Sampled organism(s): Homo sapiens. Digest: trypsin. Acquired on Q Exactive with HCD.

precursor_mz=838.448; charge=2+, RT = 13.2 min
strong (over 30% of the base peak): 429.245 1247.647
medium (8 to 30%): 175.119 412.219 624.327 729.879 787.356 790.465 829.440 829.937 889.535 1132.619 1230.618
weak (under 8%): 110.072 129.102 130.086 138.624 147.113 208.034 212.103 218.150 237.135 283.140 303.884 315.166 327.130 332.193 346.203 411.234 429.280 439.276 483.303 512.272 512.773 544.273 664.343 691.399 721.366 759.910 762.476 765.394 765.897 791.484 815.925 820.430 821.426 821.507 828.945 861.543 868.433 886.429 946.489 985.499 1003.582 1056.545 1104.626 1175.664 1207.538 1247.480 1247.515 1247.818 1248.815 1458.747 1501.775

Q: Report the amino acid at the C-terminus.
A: That is lysine (K).

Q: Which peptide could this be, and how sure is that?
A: RIVNHAVVNEDPNAK
ID confidence: confident, 99%

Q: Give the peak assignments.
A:
110.072,Imm-H
129.102,y1-H2O
130.086,y1-NH3
147.113,y1
212.103,internal PN
218.150,y2
283.140,internal PNA
315.166,y3-NH3
327.130,internal DPN
332.193,y3
411.234,y4-H2O
412.219,y4-NH3
429.245,y4
483.303,b4
544.273,y5
624.327,b11++
664.343,b12-NH3++
691.399,b6
721.366,b13-NH3++
729.879,b13++
762.476,a7
765.394,b14++
765.897,b14++ 13C
787.356,y7
790.465,b7
829.440,p-H2O++
829.937,p-NH3++
861.543,a8
886.429,y8
889.535,b8
985.499,y9
1003.582,b9
1104.626,a10
1132.619,b10
1230.618,b11-NH3
1247.647,b11
1458.747,b13
1501.775,y14-H2O

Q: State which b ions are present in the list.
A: b4, b6, b7, b8, b9, b10, b11, b13 and b14.

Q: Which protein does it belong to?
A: Kinesin-like protein KIF13A (KIF13A, Q9H1H9), residues 351 to 365.

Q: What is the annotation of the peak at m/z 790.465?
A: For m/z 790.465, the assignment is b7: the first 7 residues (RIVNHAV), charge 1+.